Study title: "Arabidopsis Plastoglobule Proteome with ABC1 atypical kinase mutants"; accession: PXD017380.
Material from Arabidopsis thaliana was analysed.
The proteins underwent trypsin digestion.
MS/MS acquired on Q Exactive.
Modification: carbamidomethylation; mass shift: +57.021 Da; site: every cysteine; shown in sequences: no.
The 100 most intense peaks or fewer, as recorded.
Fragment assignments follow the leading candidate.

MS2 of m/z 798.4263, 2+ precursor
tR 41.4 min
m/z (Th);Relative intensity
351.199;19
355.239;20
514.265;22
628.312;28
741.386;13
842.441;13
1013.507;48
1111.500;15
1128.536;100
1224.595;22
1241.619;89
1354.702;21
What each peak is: 351.199 = y3, 514.265 = y4, 628.312 = y5, 741.386 = y6, 842.441 = y7, 1013.507 = y9, 1128.536 = y10, 1241.619 = y11, 1354.702 = y12, 355.239 = b4, 1111.500 = y10-17, 1224.595 = y11-17
Plausible peptides:
1. GALLLDGNTLNYFGK	99%
Monoisotopic mass: 1594.8355 Da
Backbone bonds with an ion: 9 of 14
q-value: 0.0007